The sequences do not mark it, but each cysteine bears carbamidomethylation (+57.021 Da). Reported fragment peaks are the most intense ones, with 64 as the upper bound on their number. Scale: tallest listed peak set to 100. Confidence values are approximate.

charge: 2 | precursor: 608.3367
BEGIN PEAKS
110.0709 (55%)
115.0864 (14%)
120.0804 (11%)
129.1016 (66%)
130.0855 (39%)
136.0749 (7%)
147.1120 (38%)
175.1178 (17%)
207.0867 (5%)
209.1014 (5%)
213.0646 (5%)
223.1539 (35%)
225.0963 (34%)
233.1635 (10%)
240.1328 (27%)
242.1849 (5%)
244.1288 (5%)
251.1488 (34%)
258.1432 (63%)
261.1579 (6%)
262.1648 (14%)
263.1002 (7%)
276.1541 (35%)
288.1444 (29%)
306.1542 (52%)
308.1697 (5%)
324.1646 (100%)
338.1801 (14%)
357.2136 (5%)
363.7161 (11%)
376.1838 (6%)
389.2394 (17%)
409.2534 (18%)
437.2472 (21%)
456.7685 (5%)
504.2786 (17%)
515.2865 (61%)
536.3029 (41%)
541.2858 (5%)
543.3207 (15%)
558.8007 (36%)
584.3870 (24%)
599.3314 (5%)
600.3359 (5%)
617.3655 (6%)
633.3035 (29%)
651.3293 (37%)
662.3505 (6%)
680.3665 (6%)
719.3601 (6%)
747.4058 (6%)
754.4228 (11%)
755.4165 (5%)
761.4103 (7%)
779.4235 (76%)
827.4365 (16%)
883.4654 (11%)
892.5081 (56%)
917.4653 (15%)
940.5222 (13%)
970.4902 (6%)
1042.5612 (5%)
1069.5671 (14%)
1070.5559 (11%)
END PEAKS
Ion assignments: 147.1120 (y1), 276.1541 (y2), 389.2394 (y3), 536.3029 (y4), 651.3293 (y5), 779.4235 (y6), 892.5081 (y7), 515.2865 (y8(2+)), 558.8007 (y9(2+)), 324.1646 (b3), 437.2472 (b4), 680.3665 (b6), 827.4365 (b7), 940.5222 (b8), 1069.5671 (b9), 129.1016 (y1-H2O), 130.0855 (y1-NH3), 258.1432 (y2-H2O), 761.4103 (y6-H2O), 306.1542 (b3-H2O), 662.3505 (b6-H2O), 409.2534 (a4), 599.3314 (prec-H2O(2+)), 207.0867 (int SH-H2O), 223.1539 (int HI-CO), 225.0963 (int SH), 233.1635 (int FI-CO), 242.1849 (int IK), 244.1288 (int KD), 251.1488 (int HI), 261.1579 (int FI), 263.1002 (int DF), 338.1801 (int SHI), 357.2136 (int IKD), 376.1838 (int DFI), 504.2786 (int IKDF), 110.0709 (immonium H), 120.0804 (immonium F)
Putative IDs: {"VSHIKDFIEK": "secure"}
Elemental formula: C56H90N14O16; Calculated monoisotopic mass: 1214.6659 Da; Protein: UBX domain-containing protein 2A (UBXN2A, P68543); Protein's organism: Homo sapiens

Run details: Sample organism: Homo sapiens. The digestion used trypsin. Fragmentation method: HCD.